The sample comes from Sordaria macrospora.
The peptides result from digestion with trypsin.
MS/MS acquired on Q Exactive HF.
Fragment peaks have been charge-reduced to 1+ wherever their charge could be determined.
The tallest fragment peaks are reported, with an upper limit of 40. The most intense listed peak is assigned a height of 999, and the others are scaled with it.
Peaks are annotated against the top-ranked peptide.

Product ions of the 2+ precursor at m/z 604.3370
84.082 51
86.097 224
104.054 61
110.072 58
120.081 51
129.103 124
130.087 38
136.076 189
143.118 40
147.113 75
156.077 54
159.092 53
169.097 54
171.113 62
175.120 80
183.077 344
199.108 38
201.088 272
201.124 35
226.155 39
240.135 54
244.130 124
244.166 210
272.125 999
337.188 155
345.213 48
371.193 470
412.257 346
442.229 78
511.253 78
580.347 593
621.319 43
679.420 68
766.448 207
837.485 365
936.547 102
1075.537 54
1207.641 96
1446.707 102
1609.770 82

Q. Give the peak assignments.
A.
147.11: y1
244.17: y2
412.26: y4
580.35: y6
679.42: y7
766.45: y8
837.49: y9
936.55: y10
201.09: b2
272.13: b3
371.19: b4
442.23: b5
129.10: y1-18
130.09: y1-17
226.16: y2-18
183.08: b2-18
511.25: b6-18
244.13: a3
143.12: internal AV-28
169.10: internal PA
171.11: internal AV
240.14: internal APA
337.19: internal PAPA
84.08: K-17 immonium

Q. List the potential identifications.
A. [Acetyl]-SAAVASVPAPAPK
Estimated probability: 99%
Could also be: -

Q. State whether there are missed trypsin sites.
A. Missed cleavages: none.

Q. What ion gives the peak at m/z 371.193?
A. The peak at m/z 371.193 belongs to b4, i.e. the first 4 residues (SAAV), charge 1+.